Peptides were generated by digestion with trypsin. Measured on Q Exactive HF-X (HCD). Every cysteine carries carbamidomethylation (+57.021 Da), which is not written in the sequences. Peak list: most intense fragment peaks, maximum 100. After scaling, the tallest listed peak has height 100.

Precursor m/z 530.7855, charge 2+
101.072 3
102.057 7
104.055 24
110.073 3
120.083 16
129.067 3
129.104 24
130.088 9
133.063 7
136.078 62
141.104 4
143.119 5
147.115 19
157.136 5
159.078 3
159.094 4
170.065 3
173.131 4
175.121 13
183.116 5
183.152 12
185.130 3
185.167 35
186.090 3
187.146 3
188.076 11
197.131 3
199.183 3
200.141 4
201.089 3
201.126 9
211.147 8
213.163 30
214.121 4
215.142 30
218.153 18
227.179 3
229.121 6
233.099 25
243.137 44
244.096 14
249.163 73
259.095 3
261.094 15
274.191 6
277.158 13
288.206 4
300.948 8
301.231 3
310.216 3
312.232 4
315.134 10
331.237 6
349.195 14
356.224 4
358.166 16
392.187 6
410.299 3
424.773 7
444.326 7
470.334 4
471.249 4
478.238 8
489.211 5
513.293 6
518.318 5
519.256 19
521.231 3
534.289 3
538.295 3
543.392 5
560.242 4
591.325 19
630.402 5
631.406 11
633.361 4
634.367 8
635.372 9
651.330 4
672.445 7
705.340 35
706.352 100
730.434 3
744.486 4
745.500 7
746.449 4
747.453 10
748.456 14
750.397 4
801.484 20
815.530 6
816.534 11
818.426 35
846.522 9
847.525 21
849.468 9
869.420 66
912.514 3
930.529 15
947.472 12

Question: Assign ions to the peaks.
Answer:
101.072	imm Q
102.057	imm E
159.094	imm W
175.121	y1+
215.142	a2+
243.137	b2+
356.224	b3+
519.256	y4+
705.340	y5+
818.426	y6+
869.420	b7-NH3+
947.472	y7+

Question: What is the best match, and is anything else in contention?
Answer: IEIWSQER
How sure: good, 90%
Probable second peptide in the scan: MEEEVLLAK/2 at m/z 531.29, with y1+ 147.115, y2+ 218.153, b2+ 261.094, y3+ 331.237, y4+ 444.326, y5+ 543.392, y7+ 801.484, y8+ 930.529